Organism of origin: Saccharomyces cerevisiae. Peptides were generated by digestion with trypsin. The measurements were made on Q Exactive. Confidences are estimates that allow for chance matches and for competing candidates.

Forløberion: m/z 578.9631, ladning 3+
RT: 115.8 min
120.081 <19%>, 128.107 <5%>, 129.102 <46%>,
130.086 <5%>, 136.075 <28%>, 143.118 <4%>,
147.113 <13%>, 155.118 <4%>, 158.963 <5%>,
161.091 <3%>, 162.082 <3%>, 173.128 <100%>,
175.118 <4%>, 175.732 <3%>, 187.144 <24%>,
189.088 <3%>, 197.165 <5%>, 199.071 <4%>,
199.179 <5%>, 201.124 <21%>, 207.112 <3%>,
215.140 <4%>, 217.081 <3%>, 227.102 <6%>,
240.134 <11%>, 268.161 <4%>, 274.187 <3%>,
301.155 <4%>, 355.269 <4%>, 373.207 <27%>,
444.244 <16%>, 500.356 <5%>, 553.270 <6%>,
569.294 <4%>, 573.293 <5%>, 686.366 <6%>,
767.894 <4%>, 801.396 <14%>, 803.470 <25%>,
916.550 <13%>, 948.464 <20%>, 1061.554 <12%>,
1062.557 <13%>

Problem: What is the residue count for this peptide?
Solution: Residues: 15.

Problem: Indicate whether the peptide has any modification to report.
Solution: The answer is no.

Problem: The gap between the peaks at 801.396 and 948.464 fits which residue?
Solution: Spacing 147.068 -> phenylalanine (F), residue mass 147.068.

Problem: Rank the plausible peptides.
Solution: TVDTEKLFDLEAPEK
ID confidence: high
Other candidates: n/a

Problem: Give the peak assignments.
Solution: 120.081 = F immonium | 129.102 = y1-H2O | 130.086 = y1-NH3 | 147.113 = y1 | 173.128 = a2 | 189.088 = DT-CO internal | 199.071 = DT-H2O internal | 201.124 = b2 | 217.081 = DT internal | 227.102 = PE internal | 373.207 = y3 | 444.244 = y4 | 573.293 = y5 | 686.366 = y6 | 767.894 = y13++ | 801.396 = y7 | 948.464 = y8 | 1061.554 = y9 | 1062.557 = y9 isotope

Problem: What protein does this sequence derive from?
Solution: Axial budding pattern protein 2 (AXL2, P38928), residues 688 to 702.